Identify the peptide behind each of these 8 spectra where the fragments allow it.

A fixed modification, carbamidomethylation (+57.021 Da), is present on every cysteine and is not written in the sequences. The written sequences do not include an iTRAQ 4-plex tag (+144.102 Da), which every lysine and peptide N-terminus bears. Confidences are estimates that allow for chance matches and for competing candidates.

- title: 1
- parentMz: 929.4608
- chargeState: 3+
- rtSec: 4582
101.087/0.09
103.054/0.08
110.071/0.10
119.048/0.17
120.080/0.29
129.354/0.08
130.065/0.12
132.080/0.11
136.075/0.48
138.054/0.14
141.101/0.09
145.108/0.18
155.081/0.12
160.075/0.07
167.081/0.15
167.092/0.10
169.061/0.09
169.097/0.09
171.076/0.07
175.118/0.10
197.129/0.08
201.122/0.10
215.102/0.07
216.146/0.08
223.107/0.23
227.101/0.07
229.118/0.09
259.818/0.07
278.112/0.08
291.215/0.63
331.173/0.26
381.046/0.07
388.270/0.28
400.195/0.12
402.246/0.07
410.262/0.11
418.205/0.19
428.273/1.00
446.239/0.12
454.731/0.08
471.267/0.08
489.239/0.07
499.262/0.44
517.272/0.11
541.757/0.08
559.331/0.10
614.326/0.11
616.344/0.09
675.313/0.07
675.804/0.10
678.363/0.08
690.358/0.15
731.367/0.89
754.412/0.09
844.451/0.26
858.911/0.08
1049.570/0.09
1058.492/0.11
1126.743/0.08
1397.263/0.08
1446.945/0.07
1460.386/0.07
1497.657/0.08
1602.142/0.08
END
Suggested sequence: ADSVVDLLSYNVQGSGETTYDHK, probability 0.90
Cleavages seen: 10 of 22
From protein: Apolipoprotein B-100 (APOB, P04114)
Measured neutral mass: 2785.361 Da
Peak annotations: 110.071 -> imm(H), 136.075 -> imm(Y), 145.108 -> intact tag, 201.122 -> int LS, 215.102 -> int VD, 216.146 -> b_1, 229.118 -> int DL, 278.112 -> int YN, 291.215 -> y_1, 331.173 -> b_2, 400.195 -> b_3-H2O, 410.262 -> y_2-H2O, 418.205 -> b_3, 428.273 -> y_2, 454.731 -> y_6++, 499.262 -> b_4-H2O, 517.272 -> b_4, 616.344 -> b_5, 675.313 -> y_11-NH3++, 731.367 -> b_6, 844.451 -> b_7

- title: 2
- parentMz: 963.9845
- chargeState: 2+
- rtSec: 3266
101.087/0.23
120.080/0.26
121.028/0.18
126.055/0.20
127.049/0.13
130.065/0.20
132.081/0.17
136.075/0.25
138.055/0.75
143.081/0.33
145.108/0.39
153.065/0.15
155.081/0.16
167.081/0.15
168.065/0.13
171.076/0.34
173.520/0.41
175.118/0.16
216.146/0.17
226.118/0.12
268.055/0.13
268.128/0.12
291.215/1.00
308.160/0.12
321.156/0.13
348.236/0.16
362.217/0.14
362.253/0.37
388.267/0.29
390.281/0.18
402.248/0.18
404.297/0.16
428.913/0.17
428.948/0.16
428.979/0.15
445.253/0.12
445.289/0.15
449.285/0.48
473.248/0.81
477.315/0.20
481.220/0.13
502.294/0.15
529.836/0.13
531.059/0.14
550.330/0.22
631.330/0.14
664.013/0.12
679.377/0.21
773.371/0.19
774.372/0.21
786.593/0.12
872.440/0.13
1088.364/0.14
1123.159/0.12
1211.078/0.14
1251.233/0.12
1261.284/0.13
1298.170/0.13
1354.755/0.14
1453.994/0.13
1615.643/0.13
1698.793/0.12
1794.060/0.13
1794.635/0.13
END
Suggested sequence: AEQWNVNYVETSAK, probability 0.99
Cleavages seen: 9 of 13
From protein: Ras-related protein Ral-A (RALA, P11233)
Measured neutral mass: 1925.954 Da
Peak annotations: 136.075 -> imm(Y), 145.108 -> intact tag, 216.146 -> b_1, 291.215 -> y_1, 362.253 -> y_2, 445.253 -> a_3, 449.285 -> y_3, 473.248 -> b_3, 550.330 -> y_4, 679.377 -> y_5, 773.371 -> b_5, 872.440 -> b_6

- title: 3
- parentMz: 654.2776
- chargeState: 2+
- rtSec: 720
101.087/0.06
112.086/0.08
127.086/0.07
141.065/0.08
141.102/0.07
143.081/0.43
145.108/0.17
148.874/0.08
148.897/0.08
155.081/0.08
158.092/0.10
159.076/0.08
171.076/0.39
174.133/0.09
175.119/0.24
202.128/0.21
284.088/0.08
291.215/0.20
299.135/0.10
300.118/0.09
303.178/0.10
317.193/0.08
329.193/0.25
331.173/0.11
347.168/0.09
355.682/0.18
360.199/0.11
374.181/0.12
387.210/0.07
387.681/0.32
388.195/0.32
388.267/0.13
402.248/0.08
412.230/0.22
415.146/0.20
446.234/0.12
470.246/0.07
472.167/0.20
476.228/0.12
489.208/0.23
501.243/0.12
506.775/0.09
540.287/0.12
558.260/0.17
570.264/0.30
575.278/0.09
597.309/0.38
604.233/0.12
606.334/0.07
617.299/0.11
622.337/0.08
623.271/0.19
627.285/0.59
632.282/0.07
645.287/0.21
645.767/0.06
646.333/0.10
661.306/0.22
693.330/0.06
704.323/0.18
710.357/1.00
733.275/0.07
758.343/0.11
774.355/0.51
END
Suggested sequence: NDDDEEEAAR, probability 0.90
Cleavages seen: 7 of 9
From protein: Caldesmon (CALD1, Q05682)
Measured neutral mass: 1306.541 Da
Peak annotations: 112.086 -> imm(R-NH3), 145.108 -> intact tag, 158.092 -> y_1-NH3, 175.119 -> y_1, 317.193 -> y_3, 374.181 -> b_2, 446.234 -> y_4, 489.208 -> b_3, 575.278 -> y_5, 604.233 -> b_4, 645.767 -> prec-NH3++, 704.323 -> y_6, 733.275 -> b_5

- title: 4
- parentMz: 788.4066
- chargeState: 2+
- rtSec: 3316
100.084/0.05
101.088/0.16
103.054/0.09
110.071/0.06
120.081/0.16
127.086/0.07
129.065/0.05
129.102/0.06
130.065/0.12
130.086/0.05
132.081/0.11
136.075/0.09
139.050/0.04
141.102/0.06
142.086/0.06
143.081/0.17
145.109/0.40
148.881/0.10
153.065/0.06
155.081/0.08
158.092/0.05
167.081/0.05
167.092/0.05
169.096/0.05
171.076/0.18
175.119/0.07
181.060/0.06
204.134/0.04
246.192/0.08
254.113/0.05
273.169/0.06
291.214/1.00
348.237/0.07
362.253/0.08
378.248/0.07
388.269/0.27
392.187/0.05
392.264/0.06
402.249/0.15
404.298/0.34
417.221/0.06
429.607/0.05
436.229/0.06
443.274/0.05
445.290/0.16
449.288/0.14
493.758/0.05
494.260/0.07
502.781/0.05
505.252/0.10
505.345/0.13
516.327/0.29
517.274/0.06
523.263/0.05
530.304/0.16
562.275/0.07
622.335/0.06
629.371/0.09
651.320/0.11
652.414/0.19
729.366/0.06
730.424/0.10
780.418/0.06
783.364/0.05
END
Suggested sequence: FSGSGAGTDFTLK, probability 0.90
Cleavages seen: 7 of 12
Measured neutral mass: 1574.799 Da
Peak annotations: 120.081 -> imm(F), 145.109 -> intact tag, 291.214 -> y_1, 404.298 -> y_2, 436.229 -> b_3, 505.252 -> b_4-H2O, 505.345 -> y_3, 523.263 -> b_4, 562.275 -> b_5-H2O, 651.320 -> b_6, 652.414 -> y_4

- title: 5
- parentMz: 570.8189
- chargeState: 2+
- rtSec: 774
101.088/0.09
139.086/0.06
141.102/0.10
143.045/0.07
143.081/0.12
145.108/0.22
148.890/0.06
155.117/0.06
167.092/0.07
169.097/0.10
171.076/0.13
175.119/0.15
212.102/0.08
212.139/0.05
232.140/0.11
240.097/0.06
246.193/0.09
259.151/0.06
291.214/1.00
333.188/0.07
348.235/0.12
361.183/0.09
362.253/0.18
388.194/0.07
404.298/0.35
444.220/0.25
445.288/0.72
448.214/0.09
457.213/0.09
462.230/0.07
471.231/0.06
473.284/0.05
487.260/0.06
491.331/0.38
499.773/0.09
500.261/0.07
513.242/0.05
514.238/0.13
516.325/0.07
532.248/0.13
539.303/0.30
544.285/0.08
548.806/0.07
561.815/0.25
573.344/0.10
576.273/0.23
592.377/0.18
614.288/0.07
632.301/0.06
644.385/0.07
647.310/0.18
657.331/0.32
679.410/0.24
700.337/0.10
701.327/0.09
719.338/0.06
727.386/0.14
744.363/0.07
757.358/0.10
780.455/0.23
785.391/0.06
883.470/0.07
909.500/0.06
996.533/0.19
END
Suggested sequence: SETSTSLK, probability 0.99
Cleavages seen: 7 of 7
From protein: Collagen alpha-1(XII) chain (COL12A1, Q99715)
Measured neutral mass: 1139.623 Da
Peak annotations: 145.108 -> intact tag, 232.140 -> b_1, 291.214 -> y_1, 333.188 -> a_2, 361.183 -> b_2, 404.298 -> y_2, 444.220 -> b_3-H2O, 462.230 -> b_3, 491.331 -> y_3, 561.815 -> prec-H2O++, 592.377 -> y_4, 632.301 -> b_5-H2O, 679.410 -> y_5, 719.338 -> b_6-H2O, 780.455 -> y_6, 909.500 -> y_7

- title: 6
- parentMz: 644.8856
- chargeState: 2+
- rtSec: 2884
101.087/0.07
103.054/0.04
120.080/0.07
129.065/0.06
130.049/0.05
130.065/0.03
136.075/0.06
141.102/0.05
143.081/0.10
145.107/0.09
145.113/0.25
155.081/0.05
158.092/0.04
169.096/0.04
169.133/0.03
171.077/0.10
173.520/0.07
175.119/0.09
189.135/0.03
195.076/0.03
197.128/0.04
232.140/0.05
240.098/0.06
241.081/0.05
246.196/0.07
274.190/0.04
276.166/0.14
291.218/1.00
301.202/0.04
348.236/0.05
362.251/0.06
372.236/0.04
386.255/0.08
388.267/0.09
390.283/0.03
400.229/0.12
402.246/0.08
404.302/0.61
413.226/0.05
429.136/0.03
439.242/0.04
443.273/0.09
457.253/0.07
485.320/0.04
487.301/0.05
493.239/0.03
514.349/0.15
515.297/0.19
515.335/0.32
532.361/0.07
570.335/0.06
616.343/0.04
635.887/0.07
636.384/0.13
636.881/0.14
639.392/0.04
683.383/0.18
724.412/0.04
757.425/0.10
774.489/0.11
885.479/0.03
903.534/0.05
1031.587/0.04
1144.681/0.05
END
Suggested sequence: LQEEIQLK, probability 0.99
Cleavages seen: 6 of 7
From protein: Desmin (DES, P17661)
Measured neutral mass: 1287.757 Da
Peak annotations: 274.190 -> y_1-NH3, 291.218 -> y_1, 386.255 -> b_2, 404.302 -> y_2, 487.301 -> a_3, 514.349 -> y_3-H2O, 515.297 -> b_3, 515.335 -> y_3-NH3, 532.361 -> y_3, 635.887 -> prec-H2O++, 636.384 -> prec-NH3++, 636.881 -> prec-NH3++ iso1, 757.425 -> b_5, 774.489 -> y_5, 885.479 -> b_6, 903.534 -> y_6, 1031.587 -> y_7

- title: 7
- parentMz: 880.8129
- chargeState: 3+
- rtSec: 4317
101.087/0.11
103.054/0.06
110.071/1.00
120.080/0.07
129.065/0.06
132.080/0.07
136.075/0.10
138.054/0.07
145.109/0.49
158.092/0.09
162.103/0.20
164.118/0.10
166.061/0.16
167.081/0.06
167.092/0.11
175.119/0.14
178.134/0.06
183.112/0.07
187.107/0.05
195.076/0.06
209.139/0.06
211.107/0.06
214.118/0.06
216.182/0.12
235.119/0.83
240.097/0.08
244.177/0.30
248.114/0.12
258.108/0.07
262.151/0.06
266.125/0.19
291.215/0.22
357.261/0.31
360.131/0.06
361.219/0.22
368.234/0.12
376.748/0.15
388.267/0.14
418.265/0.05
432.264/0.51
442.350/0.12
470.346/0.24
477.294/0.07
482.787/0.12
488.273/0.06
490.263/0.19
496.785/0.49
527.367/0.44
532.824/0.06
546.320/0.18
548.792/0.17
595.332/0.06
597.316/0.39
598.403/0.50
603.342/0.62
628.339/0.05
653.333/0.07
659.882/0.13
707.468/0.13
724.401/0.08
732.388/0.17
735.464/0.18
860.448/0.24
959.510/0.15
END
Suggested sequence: VILGAHQEVNLEPHVQEIEVSR, probability 0.99
Cleavages seen: 20 of 21
From protein: Plasminogen (PLG, P00747)
Measured neutral mass: 2639.417 Da
Peak annotations: 110.071 -> imm(H), 129.065 -> int GA, 145.109 -> intact tag, 158.092 -> y_1-NH3, 175.119 -> y_1, 187.107 -> int VS, 214.118 -> int VN, 216.182 -> a_1, 235.119 -> int PH, 240.097 -> int QE-H2O, 244.177 -> b_1, 258.108 -> int QE, 262.151 -> y_2, 266.125 -> int HQ, 357.261 -> b_2, 361.219 -> y_3, 368.234 -> b_6++, 432.264 -> b_7++, 442.350 -> a_3, 470.346 -> b_3, 488.273 -> b_8-NH3++, 490.263 -> y_4, 496.785 -> b_8++, 527.367 -> b_4, 546.320 -> b_9++, 548.792 -> y_9++, 597.316 -> y_10++, 598.403 -> b_5, 603.342 -> y_5, 659.882 -> b_11++, 707.468 -> a_6, 724.401 -> b_12++, 732.388 -> y_6, 735.464 -> b_6, 860.448 -> y_7, 959.510 -> y_8

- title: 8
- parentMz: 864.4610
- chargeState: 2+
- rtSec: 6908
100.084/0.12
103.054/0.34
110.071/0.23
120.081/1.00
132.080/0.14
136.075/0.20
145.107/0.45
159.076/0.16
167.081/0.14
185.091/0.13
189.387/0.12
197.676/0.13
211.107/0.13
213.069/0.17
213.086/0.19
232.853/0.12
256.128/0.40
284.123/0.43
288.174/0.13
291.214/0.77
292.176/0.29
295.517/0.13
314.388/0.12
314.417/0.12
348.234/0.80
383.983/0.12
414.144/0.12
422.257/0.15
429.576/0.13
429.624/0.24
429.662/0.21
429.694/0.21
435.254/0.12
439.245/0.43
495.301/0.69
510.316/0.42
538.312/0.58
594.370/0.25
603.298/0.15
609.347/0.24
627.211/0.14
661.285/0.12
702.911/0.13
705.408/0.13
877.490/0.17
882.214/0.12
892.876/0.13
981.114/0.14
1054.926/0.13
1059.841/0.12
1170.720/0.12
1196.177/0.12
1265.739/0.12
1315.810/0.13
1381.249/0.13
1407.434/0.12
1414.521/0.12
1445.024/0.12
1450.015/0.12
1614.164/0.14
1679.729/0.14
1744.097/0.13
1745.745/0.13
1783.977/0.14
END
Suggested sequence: unknown
Measured neutral mass: 1726.907 Da

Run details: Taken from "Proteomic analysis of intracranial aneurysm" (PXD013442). Origin (species): Homo sapiens. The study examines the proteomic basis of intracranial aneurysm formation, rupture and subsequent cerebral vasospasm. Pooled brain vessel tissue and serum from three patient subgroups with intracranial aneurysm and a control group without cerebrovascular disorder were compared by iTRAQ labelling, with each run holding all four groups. Pooled tissue disrupted in liquid nitrogen, lysed in 0.5% SDS/100 mM TEAB, BCA assay; serum pooled and depleted with MARS-14 column; iTRAQ labelling; LC-MS/MS on LTQ Orbitrap. Conditions of this sample: material: brain vessel tissue; groups in itraq mix: control and three intracranial aneurysm subgroups (pooled). enzyme=trypsin. The peptide ions were fragmented by HCD; the mass spectrometer was LTQ Orbitrap.